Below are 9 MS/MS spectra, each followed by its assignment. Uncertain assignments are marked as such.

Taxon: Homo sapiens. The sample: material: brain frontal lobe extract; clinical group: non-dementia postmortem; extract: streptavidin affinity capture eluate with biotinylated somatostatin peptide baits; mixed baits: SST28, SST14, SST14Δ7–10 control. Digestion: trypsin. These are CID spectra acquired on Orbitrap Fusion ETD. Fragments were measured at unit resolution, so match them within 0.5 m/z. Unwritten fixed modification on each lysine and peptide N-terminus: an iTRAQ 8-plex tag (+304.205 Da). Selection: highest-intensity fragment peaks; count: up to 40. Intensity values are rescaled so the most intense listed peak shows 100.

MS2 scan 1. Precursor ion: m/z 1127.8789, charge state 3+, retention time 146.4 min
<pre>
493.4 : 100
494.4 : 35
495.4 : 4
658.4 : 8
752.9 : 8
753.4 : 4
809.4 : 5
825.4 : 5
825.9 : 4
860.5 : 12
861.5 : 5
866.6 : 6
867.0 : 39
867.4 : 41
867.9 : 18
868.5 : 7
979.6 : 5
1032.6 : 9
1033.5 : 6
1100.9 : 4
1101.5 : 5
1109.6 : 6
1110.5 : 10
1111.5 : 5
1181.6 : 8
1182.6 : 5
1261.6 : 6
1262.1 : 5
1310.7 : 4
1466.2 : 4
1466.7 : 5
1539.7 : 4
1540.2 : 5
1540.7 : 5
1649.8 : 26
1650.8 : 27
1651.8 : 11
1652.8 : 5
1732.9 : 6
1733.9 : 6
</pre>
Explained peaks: y5 at 658.4 | y7 at 860.5 | y9 at 1032.6 | y15 at 1649.8 | y15++ at 825.4 | y20++ at 1100.9 | b4 at 866.6 | b5 at 979.6 | b7 at 1181.6 | b8 at 1310.7 | b10++ at 752.9 | b11++ at 809.4 | b12 at 1732.9 | b12++ at 867.4 | b20++ at 1261.6 | b25++ at 1539.7 | y7 M+1 at 861.5 | y9 M+1 at 1033.5 | b7 M+1 at 1182.6 | y15 M+1 at 1650.8 | b12 M+1 at 1733.9
Possible sequences:
- FWEVISDEHGIDPSGNYVGDSDLQLER (confidence 0.90)
Theoretical neutral mass: 3380.6104 Da
Mass error: +1.3 ppm
Share of listed intensity explained: 43%
Protein: Tubulin beta-3 chain (TUBB3, Q13509)
Protein's organism: Homo sapiens
Neutral mass: 3380.615 Da

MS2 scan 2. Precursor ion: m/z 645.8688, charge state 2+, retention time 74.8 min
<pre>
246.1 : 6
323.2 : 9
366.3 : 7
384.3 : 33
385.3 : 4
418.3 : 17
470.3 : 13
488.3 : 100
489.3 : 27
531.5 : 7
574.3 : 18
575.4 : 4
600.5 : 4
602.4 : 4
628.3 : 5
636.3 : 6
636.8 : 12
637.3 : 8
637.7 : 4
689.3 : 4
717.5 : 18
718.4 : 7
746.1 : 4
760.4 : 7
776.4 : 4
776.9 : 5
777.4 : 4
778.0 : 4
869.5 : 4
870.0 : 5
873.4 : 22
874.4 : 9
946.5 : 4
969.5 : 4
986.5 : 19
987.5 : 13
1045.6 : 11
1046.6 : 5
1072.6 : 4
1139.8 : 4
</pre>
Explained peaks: y2 at 246.1 | y5 at 574.3 | y6 at 689.3 | y7 at 760.4 | y8 at 873.4 | b1 at 418.3 | b2 at 531.5 | b3 at 602.4 | b4 at 717.5 | b7 at 1045.6 | p-H2O++ at 636.8 | y5 M+1 at 575.4 | b4 M+1 at 718.4 | y8 M+1 at 874.4 | b7 M+1 at 1046.6
Possible sequences:
- LLADQAEAR (confidence 0.85)
Theoretical neutral mass: 1289.7246 Da
Mass error: -1.2 ppm
Share of listed intensity explained: 33%
Protein: Large ribosomal subunit protein eL19 (RPL19, P84098)
Protein's organism: Homo sapiens
Neutral mass: 1289.723 Da

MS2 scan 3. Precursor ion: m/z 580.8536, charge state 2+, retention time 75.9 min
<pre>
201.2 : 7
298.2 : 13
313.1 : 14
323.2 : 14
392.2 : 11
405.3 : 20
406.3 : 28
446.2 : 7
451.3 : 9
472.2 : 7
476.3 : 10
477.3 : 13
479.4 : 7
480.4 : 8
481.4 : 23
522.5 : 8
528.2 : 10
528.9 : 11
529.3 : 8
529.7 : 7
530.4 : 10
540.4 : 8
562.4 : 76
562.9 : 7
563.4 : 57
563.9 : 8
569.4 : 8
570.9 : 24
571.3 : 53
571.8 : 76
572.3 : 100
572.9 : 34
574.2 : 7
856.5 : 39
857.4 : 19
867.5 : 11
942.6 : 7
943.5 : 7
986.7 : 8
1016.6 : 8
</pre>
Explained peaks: no assignments
Possible sequences: none found
Neutral mass: 1159.693 Da

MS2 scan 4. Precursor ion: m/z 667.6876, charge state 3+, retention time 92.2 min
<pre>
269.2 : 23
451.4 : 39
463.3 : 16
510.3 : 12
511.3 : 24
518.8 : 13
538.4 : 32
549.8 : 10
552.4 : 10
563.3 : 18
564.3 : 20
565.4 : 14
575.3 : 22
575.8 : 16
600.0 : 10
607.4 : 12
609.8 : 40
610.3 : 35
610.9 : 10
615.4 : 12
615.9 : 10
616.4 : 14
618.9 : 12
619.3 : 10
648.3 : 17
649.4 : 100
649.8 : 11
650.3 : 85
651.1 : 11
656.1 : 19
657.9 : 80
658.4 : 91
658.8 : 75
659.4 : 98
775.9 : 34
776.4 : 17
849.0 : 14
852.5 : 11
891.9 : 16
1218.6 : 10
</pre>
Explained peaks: y1 at 451.4 | y2 at 538.4 | y5 at 852.5 | b3 at 648.3 | b6++ at 518.8 | b7++ at 575.3 | b8++ at 618.9 | b11++ at 775.9 | y3-NH3 at 649.4 | b8-H2O at 1218.6 | b8-H2O++ at 609.8 | b9-H2O++ at 659.4
Possible sequences:
- EVDEQMLSVQSK (confidence 0.50)
Neutral mass: 2000.041 Da

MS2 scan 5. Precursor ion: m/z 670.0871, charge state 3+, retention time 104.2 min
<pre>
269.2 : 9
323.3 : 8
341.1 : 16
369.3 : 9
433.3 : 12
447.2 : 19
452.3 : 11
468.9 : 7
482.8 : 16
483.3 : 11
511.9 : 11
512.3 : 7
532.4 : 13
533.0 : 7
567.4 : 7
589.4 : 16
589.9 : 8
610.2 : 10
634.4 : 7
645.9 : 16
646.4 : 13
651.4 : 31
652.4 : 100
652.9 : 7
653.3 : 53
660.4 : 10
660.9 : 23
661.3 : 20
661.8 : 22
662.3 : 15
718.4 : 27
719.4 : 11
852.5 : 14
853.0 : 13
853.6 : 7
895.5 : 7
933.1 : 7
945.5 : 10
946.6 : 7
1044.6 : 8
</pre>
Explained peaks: y6 at 718.4 | y8 at 945.5 | y9 at 1044.6 | b2++ at 433.3 | b3++ at 482.8 | b4++ at 532.4 | b5++ at 589.4 | b6++ at 645.9 | y3-H2O or b1++ at 369.3 | y6 M+1 at 719.4
Possible sequences:
- KQVVNIPSFIVR (confidence 0.99)
Theoretical neutral mass: 2007.2454 Da
Mass error: -3.0 ppm
Share of listed intensity explained: 22%
Protein: Small ribosomal subunit protein uS4 (RPS9, P46781)
Protein's organism: Homo sapiens
Neutral mass: 2007.239 Da

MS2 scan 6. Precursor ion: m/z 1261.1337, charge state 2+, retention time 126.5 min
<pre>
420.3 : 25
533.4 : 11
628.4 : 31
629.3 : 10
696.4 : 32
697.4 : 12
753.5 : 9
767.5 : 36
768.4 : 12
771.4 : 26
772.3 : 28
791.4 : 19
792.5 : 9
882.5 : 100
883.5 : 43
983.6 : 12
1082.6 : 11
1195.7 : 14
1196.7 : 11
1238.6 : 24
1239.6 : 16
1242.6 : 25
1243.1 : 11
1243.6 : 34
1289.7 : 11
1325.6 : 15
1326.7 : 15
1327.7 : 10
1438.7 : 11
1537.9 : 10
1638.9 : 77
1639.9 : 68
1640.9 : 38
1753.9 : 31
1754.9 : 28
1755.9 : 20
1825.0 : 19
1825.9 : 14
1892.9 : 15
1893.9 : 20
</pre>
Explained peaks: y6 at 628.4 | y7 at 791.4 | y13 at 1327.7 | y16 at 1640.9 | y17 at 1754.9 | y18 at 1825.9 | b1 at 420.3 | b2 at 533.4 | b3 at 696.4 | b4 at 767.5 | b15 at 1893.9 | y6 M+1 at 629.3 | b3 M+1 at 697.4 | b4 M+1 at 768.4 | y7 M+1 at 792.5 | y17 M+1 at 1755.9
Possible sequences:
- DLYANTVLSGGSTM(+15.99)YPGIADR (confidence 0.90)
Theoretical neutral mass: 2520.2473 Da
Mass error: +2.2 ppm
Share of listed intensity explained: 34%
Protein: Beta-actin-like protein 2 (ACTBL2, Q562R1)
Protein's organism: Homo sapiens
Neutral mass: 2520.253 Da

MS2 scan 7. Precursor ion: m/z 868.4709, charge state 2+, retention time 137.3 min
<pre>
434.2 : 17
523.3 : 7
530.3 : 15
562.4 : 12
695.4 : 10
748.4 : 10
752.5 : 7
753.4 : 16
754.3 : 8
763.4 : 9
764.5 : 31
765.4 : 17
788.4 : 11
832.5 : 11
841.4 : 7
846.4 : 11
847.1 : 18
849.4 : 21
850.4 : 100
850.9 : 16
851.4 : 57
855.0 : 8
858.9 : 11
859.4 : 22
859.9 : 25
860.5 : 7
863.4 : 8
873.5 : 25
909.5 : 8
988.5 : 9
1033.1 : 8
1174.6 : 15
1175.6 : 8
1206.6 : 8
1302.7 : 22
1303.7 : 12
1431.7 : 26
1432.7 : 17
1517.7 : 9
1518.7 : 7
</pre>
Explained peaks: y4 at 530.3 | y7 at 873.5 | y8 at 988.5 | y9 at 1174.6 | y10 at 1302.7 | b1 at 434.2 | b2 at 562.4 | b3 at 748.4 | b4 at 863.4 | b7 at 1206.6 | b4-NH3 at 846.4 | b9-NH3 at 1431.7 | p-H2O++ at 859.4 | y9 M+1 at 1175.6 | y10 M+1 at 1303.7 | b9-NH3 M+1 at 1432.7
Possible sequences:
- EQWDTIEELIR (confidence 0.50)
Neutral mass: 1734.927 Da

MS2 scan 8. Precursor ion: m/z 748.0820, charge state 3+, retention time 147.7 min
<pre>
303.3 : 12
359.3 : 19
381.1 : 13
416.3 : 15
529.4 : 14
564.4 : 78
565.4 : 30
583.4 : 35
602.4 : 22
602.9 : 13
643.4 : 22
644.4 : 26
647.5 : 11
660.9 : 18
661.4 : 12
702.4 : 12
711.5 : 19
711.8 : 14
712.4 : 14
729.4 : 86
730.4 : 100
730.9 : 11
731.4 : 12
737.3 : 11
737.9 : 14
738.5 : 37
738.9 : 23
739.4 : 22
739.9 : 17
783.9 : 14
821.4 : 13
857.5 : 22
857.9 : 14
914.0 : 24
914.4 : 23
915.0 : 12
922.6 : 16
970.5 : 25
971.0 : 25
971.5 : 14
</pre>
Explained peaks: y2 at 303.3 | y3 at 416.3 | y4 at 529.4 | y6 at 821.4 | y7 at 922.6 | b10++ at 660.9 | b11++ at 711.5 | b13++ at 857.5 | b14++ at 914.0 | b15++ at 970.5 | b9-H2O++ at 602.4 | b11-H2O++ at 702.4 | b12-H2O++ at 783.9
Possible sequences:
- SSPQFGVTLVTYELLQR (confidence 0.90)
Theoretical neutral mass: 2241.2312 Da
Mass error: -3.1 ppm
Share of listed intensity explained: 24%
Protein: Electrogenic aspartate/glutamate antiporter SLC25A12, mitochondrial (SLC25A12, O75746)
Protein's organism: Homo sapiens
Neutral mass: 2241.224 Da

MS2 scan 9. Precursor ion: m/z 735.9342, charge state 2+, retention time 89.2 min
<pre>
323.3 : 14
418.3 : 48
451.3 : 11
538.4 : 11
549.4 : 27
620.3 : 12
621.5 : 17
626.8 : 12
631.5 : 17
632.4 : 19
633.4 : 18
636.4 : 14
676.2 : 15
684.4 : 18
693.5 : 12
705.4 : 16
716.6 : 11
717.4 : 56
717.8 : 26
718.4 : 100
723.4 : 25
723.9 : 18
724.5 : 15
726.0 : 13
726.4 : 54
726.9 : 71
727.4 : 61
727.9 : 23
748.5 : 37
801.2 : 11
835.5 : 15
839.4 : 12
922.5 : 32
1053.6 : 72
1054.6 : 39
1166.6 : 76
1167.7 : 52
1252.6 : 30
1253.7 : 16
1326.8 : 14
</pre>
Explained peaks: y1 at 451.3 | y2 at 538.4 | y4 at 748.5 | y5 at 835.5 | y6 at 922.5 | y7 at 1053.6 | b1 at 418.3 | b2 at 549.4 | b3 at 636.4 | b4 at 723.4 | b4-H2O at 705.4 | p-H2O++ at 726.9 | y7 M+1 at 1054.6
Possible sequences:
- IMSSPLSK (confidence 0.90)
Theoretical neutral mass: 1469.8737 Da
Mass error: -13.5 ppm
Share of listed intensity explained: 36%
Neutral mass: 1469.854 Da